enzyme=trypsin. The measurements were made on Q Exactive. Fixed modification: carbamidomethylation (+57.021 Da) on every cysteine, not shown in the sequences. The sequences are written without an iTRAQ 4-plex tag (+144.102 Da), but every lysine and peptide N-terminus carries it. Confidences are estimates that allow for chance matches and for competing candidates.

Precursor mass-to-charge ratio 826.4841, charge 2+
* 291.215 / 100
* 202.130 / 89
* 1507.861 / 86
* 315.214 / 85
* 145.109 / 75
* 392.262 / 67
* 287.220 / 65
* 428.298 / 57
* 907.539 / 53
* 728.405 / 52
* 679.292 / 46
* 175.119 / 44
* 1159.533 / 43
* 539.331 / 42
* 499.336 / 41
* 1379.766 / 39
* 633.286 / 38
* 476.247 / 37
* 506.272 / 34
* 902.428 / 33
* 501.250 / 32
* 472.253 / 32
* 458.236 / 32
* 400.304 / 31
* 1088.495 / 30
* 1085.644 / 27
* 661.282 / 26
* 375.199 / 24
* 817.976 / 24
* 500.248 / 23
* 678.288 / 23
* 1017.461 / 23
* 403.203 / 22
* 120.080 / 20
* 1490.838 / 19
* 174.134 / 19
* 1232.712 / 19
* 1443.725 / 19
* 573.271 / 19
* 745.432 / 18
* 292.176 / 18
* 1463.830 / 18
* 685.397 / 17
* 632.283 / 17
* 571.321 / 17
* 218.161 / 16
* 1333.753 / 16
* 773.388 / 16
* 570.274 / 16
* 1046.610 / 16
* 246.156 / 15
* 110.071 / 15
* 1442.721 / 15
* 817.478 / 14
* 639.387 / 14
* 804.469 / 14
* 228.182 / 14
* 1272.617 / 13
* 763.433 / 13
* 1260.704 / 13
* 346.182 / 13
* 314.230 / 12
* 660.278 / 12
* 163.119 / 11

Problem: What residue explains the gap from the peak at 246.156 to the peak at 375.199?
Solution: The interval measures 129.043 and matches glutamate (E), residue mass 129.043.

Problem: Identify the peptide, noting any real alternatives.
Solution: TETIRPASIFTK
Chance of being right: 0.99
Could also be: none close

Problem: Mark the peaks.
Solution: 291.215: y1+ +K | 392.262: y2+ +T | 539.331: y3+ +F | 907.539: y7+ | 639.387: y10++ +TIR | 246.156: b1+ +T | 375.199: b2+ +E | 476.247: b3+ +T | 745.432: b5+ +IR | 1260.704: b10+ | 1046.610: y8-NH3+ | 458.236: b3-H2O+ | 571.321: b4-H2O+ | 728.405: b5-NH3+ | 218.161: a1+ | 1232.712: a10+ | 817.478: parent-H2O++ | 817.976: parent-NH3++ | 120.080: imm. F | 145.109: whole tag

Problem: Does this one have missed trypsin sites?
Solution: None were missed.

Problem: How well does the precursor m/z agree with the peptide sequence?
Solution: Calculated m/z 826.4847 implies an error of -0.7 ppm.

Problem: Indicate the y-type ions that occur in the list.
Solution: y1, y2, y3, y7 and y10.

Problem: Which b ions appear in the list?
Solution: b1, b2, b3, b5 and b10.